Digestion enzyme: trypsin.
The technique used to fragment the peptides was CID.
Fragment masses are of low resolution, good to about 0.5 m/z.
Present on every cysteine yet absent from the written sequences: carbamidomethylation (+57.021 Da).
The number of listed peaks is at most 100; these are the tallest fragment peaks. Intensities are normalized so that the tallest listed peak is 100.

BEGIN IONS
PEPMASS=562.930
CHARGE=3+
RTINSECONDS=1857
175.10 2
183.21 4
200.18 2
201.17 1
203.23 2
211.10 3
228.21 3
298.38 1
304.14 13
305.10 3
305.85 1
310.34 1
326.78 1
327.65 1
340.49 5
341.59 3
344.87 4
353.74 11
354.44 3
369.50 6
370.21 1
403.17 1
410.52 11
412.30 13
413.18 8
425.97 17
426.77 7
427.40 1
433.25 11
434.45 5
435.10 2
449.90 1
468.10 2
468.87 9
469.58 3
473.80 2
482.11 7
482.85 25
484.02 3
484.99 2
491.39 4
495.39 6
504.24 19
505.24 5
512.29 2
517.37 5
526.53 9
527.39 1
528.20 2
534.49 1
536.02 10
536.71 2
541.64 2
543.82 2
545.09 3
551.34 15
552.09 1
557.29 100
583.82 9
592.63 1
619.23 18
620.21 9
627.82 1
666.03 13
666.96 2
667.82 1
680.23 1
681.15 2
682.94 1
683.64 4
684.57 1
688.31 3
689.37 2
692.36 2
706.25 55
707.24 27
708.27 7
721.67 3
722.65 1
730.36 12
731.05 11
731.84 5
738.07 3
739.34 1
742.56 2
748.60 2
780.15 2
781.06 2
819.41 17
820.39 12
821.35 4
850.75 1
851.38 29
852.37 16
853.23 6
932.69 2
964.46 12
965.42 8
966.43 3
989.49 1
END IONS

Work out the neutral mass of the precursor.
A neutral mass of 1685.768 Da follows from (m/z − 1.00728) × 3.

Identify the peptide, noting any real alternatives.
QVEGM(ox)HGLISDAEER
Match probability: 90%
Lower-ranked matches: QVEGMH(ox)GLISDAEER (confidence 5%)

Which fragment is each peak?
175.10 y1; 200.18 a2; 211.10 b2-NH3; 228.21 b2; 304.14 y2; 353.74 y6++; 410.52 y7++; 433.25 y3; 491.39 b9++; 495.39 y9++; 504.24 y4; 505.24 y4 isotope; 557.29 parent-H2O+++; 619.23 y5; 620.21 y5 isotope; 666.03 y12++; 688.31 y6-H2O; 692.36 b13++; 706.25 y6; 707.24 y6 isotope; 730.36 y13++; 819.41 y7; 851.38 b8-NH3; 852.37 b8-NH3 isotope; 964.46 b9-NH3; 965.42 b9-NH3 isotope

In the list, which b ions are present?
b2, b9 and b13.